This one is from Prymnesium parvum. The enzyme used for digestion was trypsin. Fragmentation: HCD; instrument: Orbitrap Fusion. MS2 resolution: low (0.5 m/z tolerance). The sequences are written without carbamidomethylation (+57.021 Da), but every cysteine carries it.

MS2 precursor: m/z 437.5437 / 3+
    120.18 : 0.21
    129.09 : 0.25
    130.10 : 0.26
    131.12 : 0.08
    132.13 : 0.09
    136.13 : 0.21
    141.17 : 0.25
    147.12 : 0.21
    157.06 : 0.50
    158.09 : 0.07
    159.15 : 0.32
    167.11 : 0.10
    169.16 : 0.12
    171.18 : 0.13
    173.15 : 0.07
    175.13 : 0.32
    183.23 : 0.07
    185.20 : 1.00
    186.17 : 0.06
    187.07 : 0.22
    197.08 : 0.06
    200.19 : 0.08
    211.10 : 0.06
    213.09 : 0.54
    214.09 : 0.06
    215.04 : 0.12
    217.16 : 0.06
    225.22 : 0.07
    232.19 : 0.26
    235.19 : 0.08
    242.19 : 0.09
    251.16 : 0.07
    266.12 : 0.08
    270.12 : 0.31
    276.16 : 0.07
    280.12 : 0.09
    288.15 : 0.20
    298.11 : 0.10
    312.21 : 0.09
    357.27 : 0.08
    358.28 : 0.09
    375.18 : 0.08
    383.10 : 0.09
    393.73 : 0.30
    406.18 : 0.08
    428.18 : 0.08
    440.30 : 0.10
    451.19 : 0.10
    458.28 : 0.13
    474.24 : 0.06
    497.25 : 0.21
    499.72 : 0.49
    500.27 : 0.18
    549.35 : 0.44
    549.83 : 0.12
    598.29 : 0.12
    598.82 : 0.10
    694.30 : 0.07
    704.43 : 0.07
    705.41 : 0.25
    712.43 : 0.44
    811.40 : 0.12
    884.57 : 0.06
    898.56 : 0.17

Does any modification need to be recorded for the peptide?
No reportable modification.

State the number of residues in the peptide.
13 amino acid residues.

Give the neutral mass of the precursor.
It is 1309.609 Da, since (m/z − 1.00728) × 3 gives that value.

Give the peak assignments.
- y1 +R, 175.13
- y2 +H, 312.21
- y3 +A, 383.10
- y4 +G, 440.30
- y5 +G, 497.25
- y6 +T, 598.29
- y6^3, 200.19
- y8 +GG, 712.43
- y9 +V, 811.40
- y9^2, 406.18
- y10 +S, 898.56
- b4, 500.27
- y8-18, 694.30
- b2-18, 298.11
- a2, 288.15
- y1-18 or y2^2, 157.06
- imm. W, 159.15

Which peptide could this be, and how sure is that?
{"EWPSVGGTGGAHR": "99%"}

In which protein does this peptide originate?
Uncharacterized protein (AB1Y20_015150, A0AB34JZJ6), residues 110 to 122.

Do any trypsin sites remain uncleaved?
There are none.